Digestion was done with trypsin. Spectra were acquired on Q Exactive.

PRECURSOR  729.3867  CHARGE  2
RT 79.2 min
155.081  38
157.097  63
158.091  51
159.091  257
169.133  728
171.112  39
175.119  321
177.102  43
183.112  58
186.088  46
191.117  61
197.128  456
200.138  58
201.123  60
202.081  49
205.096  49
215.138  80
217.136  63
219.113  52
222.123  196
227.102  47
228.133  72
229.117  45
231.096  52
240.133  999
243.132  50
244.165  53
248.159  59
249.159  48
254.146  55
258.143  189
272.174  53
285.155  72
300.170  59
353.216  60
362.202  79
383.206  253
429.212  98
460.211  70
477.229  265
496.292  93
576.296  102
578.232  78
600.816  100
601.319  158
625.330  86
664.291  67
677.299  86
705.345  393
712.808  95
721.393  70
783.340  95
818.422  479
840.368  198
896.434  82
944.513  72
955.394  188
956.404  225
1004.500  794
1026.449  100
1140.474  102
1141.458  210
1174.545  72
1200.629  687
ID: EKPVWLEVDNTK (99%)
PTMs: none; Formula: C66H104N16O21; Matched intensity: 64%; Backbone bonds with an ion: 8 of 11; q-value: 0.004; Precursor neutral mass: 1456.759 Da; Order not fixed by the main ion series: E1-K2, P3-V4, T11-K12
Assigned peaks: 248.16 -> y2, 362.20 -> y3, 477.23 -> y4, 576.30 -> y5, 705.35 -> y6, 818.42 -> y7, 1004.50 -> y8, 1200.63 -> y10, 600.82 -> y10++, 258.14 -> b2, 240.13 -> b2-H2O, 169.13 -> int(PV-CO), 197.13 -> int(PV), 201.12 -> int(EV-CO), 215.14 -> int(LE-CO), 229.12 -> int(EV), 243.13 -> int(LE), 272.17 -> int(WL-CO), 300.17 -> int(WL), 383.21 -> int(PVW), 429.21 -> int(WLE), 496.29 -> int(PVWL), 625.33 -> int(PVWLE), 159.09 -> imm(W)